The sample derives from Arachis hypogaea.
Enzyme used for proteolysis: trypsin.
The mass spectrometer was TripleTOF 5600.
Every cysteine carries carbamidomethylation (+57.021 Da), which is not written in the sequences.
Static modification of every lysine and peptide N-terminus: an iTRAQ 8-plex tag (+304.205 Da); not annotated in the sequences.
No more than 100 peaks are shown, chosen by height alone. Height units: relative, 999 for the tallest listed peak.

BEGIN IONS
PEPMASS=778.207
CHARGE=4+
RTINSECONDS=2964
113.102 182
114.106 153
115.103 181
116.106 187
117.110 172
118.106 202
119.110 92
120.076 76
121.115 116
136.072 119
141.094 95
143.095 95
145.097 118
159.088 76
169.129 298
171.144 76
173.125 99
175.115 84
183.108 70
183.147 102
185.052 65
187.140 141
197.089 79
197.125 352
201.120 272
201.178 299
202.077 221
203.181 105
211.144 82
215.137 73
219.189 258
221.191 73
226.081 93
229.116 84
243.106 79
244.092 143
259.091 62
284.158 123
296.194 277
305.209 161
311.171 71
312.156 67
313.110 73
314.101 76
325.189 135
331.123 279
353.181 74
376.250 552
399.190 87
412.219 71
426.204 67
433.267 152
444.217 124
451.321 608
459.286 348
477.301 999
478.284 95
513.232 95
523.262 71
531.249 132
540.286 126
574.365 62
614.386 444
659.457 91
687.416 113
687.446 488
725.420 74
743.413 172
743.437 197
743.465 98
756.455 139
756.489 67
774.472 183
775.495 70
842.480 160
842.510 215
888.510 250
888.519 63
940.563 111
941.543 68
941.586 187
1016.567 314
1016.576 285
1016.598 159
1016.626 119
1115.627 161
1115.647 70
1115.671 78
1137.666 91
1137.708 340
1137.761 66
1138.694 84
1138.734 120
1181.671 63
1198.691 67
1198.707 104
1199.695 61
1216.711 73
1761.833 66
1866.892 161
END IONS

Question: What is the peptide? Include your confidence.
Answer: ATPLSNQVTISLSNELPVVVEYK (confidence 99%)

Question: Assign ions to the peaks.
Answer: {"477.301": "b2", "451.321": "y1", "376.250": "b1", "687.446": "b4", "614.386": "y2", "459.286": "b2-H2O", "1016.567": "b7", "331.123": "internal SNE", "888.510": "b6", "118.106": "tag reporter", "116.106": "tag reporter", "774.472": "b5", "113.102": "tag reporter", "115.103": "tag reporter", "117.110": "tag reporter", "743.413": "y3", "1115.627": "b8", "842.480": "y4", "114.106": "tag reporter", "756.455": "b5-H2O", "121.115": "tag reporter", "119.110": "tag reporter", "1137.666": "y7", "725.420": "y3-H2O", "412.219": "internal PLSN", "941.543": "y5", "1198.691": "b9-H2O", "1199.695": "b9-H2O 13C"}

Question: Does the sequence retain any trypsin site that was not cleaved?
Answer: There are none.

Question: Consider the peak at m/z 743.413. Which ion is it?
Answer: The signal at m/z 743.413 is annotated y3: the last 3 residues (EYK), charge 1+.

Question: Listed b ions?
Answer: b1, b2, b4, b5, b6, b7 and b8.